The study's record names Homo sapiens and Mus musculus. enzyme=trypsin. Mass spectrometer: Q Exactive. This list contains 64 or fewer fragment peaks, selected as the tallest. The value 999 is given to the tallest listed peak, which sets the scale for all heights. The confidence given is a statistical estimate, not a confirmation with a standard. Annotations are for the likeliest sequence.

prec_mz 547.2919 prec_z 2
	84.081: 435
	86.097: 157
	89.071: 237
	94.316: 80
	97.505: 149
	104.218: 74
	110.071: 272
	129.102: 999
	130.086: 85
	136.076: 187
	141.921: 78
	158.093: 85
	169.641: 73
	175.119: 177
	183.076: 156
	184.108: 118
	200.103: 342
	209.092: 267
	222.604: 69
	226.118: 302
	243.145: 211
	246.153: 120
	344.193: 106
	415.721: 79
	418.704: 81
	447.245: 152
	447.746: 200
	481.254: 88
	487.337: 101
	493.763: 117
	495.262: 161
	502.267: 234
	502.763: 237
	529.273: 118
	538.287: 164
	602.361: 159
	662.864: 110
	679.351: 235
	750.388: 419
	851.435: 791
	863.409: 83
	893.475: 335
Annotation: 84.081 K-NH3 immonium, 158.093 y(1)-NH3, 175.119 y(1), 226.118 b(2)-NH3, 243.145 b(2), 344.193 b(3), 538.287 precursor-H2O^2, 679.351 y(6), 750.388 y(7), 851.435 y(8)
Top hit: NKTAFSNVGR
Reliability: 90%
Mods: none; Explained intensity: 34%; Cleavages seen: 4 of 9; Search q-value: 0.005; Protein: Translation initiation factor IF-3, mitochondrial (MTIF3, Q9H2K0); Residues: 71-80